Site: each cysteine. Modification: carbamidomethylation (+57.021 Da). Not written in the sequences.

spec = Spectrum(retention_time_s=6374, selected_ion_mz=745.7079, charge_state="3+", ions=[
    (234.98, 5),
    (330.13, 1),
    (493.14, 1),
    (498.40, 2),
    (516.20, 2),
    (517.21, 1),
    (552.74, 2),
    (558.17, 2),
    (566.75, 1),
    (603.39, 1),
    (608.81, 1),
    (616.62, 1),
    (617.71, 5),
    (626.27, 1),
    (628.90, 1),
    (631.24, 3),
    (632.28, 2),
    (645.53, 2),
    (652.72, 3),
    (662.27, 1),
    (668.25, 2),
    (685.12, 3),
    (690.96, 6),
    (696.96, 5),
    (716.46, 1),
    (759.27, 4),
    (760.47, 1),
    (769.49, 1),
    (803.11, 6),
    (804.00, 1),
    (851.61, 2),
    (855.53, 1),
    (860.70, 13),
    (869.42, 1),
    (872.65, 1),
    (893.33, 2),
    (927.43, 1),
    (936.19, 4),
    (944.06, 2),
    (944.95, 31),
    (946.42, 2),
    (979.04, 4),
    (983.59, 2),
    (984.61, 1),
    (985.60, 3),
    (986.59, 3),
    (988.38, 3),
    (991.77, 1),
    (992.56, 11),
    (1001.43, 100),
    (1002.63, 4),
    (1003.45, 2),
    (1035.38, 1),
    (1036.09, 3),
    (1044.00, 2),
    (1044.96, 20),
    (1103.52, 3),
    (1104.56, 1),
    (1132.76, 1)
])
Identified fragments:
| m/z | ion |
|---|---|
| 234.98 | y2 +SE |
| 631.24 | y6 |
| 759.27 | y7 +K |
| 1103.52 | y10 +TGW |
| 985.60 | b8 |
| 803.11 | b13++ |
| 860.70 | b14++ +D |
| 944.95 | b16++ +PA |
| 1001.43 | b17++ +L |
| 1044.96 | b18++ +S |
| 1104.56 | y10 iso1 |
Best candidate: SEWNKLNLFTGWKDPALSE (confidence 99%)
Modified residues: none
Theoretical neutral mass: 2234.1008 Da
Precursor error: +0.5 ppm
Explained intensity: 64%
Bond coverage: 8 of 18
Residues whose order the peaks leave open: S1-L8, T10-W12, P15-A16

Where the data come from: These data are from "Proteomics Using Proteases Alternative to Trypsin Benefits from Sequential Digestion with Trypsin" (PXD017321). Organism: Schizosaccharomyces pombe OY26. Sample details: strain: oy26; material: whole cell lysate; extract: in-gel digest with GluC. Cleavage enzyme: Glu-C. The peptide ions were fragmented by CID; the mass spectrometer was LTQ Orbitrap Elite. The fragment scans are low resolution (about ±0.5 m/z).